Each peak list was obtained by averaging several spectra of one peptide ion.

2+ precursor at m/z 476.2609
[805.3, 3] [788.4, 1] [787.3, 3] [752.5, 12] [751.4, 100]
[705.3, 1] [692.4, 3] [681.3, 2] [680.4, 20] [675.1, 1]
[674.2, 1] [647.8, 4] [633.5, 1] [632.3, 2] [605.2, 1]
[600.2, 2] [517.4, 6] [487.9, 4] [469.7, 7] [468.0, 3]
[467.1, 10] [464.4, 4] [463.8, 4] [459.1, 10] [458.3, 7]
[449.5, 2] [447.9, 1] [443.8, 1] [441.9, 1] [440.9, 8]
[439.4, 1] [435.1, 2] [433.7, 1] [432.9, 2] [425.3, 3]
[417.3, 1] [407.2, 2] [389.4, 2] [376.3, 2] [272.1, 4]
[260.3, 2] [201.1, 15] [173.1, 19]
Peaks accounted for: 260.3: y2 +IK; 517.4: y4 +QE; 680.4: y5 +Y; 751.4: y6 +A; 376.3: y6^2; 201.1: b2 +SL; 272.1: b3 +A; 692.4: b6 +YQE; 805.3: b7 +I; 787.3: b7-18; 173.1: a2; 467.1: precursor-18^2; 681.3: y5+i; 752.5: y6+i
Rank 1: SLAYQEIK (secure)
PTMs: none
Share of listed intensity explained: 72%
Backbone bonds with an ion: 5 of 7
Source protein: Intermembrane lipid transfer protein vps1302 (vps1302, O42926)

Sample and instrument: Source species: Schizosaccharomyces pombe. The technique used to fragment the peptides was CID. Expect fragment mass errors of up to 0.5 m/z.